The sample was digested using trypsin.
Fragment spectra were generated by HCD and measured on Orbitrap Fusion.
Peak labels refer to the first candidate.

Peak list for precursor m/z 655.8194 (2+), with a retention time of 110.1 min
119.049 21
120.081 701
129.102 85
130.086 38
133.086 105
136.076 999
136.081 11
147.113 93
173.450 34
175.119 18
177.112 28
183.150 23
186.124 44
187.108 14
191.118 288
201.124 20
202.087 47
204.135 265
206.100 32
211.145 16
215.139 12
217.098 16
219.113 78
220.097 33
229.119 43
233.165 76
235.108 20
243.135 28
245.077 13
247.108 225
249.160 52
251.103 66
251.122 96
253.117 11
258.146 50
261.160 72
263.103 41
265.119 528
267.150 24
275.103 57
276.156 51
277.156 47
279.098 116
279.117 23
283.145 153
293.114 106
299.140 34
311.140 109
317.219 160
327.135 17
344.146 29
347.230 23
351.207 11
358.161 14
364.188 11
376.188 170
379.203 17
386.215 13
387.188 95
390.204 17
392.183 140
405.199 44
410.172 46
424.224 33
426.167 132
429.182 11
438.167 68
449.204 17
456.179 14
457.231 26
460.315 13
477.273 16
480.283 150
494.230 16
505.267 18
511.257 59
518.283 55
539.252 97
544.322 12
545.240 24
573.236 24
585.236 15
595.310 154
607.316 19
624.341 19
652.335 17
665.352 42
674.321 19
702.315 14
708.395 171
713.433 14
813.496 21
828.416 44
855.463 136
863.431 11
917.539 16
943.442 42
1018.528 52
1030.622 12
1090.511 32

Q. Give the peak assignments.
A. 147.113 = y1 +K, 204.135 = y2 +G, 317.219 = y3 +L, 480.283 = y4 +Y, 595.310 = y5 +D, 708.395 = y6 +L, 855.463 = y7 +F, 1018.528 = y8 +Y, 293.114 = b2 +EY, 456.179 = b3 +Y, 129.102 = y1-H2O, 130.086 = y1-NH3, 186.124 = y2-H2O, 187.108 = y2-NH3, 275.103 = b2-H2O, 438.167 = b3-H2O, 585.236 = b4-H2O, 265.119 = a2, 201.124 = int. LD-CO, 229.119 = int. LD, 233.165 = int. FL-CO, 249.160 = int. YL-CO, 251.103 = int. DY-CO, 261.160 = int. FL, 277.156 = int. YL, 279.098 = int. DY, 283.145 = int. YF-CO, 299.140 = int. YY-CO, 311.140 = int. YF, 327.135 = int. YY, 376.188 = int. FLD, 392.183 = int. LDY, 424.224 = int. YFL, 449.204 = int. DYLG, 505.267 = int. LDYL, 539.252 = int. YFLD, 120.081 = immonium F, 136.076 = immonium Y

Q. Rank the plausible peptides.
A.
* EYYFLDYLGK | 99%
Probably mixed in: AFFDYFIEEK, charge 2, m/z 654.81; its peaks: 219.113 = b2, 276.156 = y2, 405.199 = y3, 518.283 = y4, 665.352 = y5, 828.416 = y6, 943.442 = y7, 1090.511 = y8